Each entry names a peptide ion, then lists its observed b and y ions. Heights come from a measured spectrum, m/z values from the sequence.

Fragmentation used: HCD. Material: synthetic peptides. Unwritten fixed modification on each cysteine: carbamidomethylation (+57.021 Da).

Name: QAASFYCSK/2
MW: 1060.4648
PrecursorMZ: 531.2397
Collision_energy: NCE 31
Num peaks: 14
136.0737 70 Y immonium
147.1128 120 y1
200.1030 170 b2
234.1448 370 y2
271.1401 90 b3
352.6573 70 y5++
394.1755 559 y3
396.1733 40 y6++
557.2388 999 y4
704.3073 639 y5
791.3392 719 y6
862.3763 729 y7
915.3665 40 b8
933.4135 160 y8

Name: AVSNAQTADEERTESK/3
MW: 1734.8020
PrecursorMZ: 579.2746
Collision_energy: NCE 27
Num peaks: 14
171.1128 130 b2
234.1448 40 y2
258.1448 20 b3
443.2249 10 b5
532.7463 20 y9++
583.2702 80 y10++
647.2995 90 y11++
682.8181 130 y12++
739.8395 110 y13++
783.3555 999 y14++
832.8897 20 y15++
878.4214 10 y7
1064.4855 10 y9
1165.5331 20 y10

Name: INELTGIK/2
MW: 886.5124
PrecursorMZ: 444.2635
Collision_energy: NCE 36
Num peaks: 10
147.1128 559 y1
228.1343 250 b2
260.1969 220 y2
317.2183 669 y3
357.1768 370 b3
418.2660 999 y4
531.3501 420 y5
628.3301 40 b6
660.3926 390 y6
774.4356 769 y7

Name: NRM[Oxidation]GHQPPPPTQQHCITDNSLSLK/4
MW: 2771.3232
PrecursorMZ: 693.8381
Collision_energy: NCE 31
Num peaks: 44
147.1128 110 y1
260.1969 60 y2
271.1513 20 b2
306.6372 170 b5++
347.2289 140 y3
370.6665 999 b6++
419.1928 230 b7++
453.2192 10 b12+++
460.3130 30 y4
467.7192 60 b8++
475.2082 40 b4
516.2456 30 b9++
547.3450 20 y5
564.7720 10 b10++
575.7922 20 y10++
581.2894 40 y15+++
612.2671 490 b5
613.6404 120 y16+++
615.2958 20 b11++
644.3217 60 y11++
645.9913 210 y17+++
661.3879 110 y6
678.3422 410 y18+++
704.6548 10 b18+++
740.3257 609 b6
742.6691 20 b19+++
743.3544 60 b13++
771.6797 20 b20+++
776.4149 40 y7
837.3784 10 b7
838.3851 20 b22+++
871.4305 160 y15++
877.4625 150 y8
919.9569 579 y16++
934.4312 20 b8
968.4833 410 y17++
990.5466 100 y9
1017.0096 410 y18++
1031.4840 20 b9
1113.5000 10 b19++
1150.5773 110 y10
1287.6361 40 y11
1741.8538 20 y15
1838.9065 20 y16

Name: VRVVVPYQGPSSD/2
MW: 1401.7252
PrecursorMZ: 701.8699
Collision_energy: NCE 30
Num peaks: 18
221.0768 60 y2
308.1089 20 y3
325.7210 20 b6++
355.2452 30 b3
405.1616 230 y4
454.3136 140 b4
462.1831 340 y5
471.2820 20 b8++
499.7927 70 b9++
553.3820 999 b5
590.2416 90 y6
650.4348 20 b6
813.4981 170 b7
850.3577 490 y8
941.5567 460 b8
949.4261 40 y9
998.5782 290 b9
1182.6630 30 b11

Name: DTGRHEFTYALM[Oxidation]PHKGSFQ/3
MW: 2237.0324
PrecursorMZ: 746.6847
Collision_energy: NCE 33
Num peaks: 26
147.0764 999 y1
217.0819 130 b2
284.1353 70 b5++
294.1448 100 y2
348.6566 190 b6++
400.7061 140 y7++
422.1908 260 b7++
430.2045 70 b4
472.7147 370 b8++
474.2238 60 y8++
554.2463 340 b9++
566.2933 260 y5
567.2634 130 b5
589.7649 599 b10++
646.3069 110 b11++
696.3060 100 b6
703.3522 190 y6
719.8246 80 b12++
800.4050 539 y7
843.3744 100 b7
944.4221 110 b8
947.4404 80 y8
1060.5244 80 y9
1107.4854 100 b9
1178.5225 110 b10
1291.6066 50 b11

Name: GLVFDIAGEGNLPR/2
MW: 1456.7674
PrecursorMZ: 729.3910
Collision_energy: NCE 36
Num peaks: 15
171.1128 280 b2
175.1190 50 y1
270.1812 280 b3
272.1717 280 y2
385.2558 50 y3
499.2987 30 y4
532.2766 30 b5
556.3202 360 y5
685.3628 100 y6
742.3842 789 y7
813.4213 999 y8
926.5054 490 y9
1041.5323 500 y10
1188.6007 430 y11
1287.6692 40 y12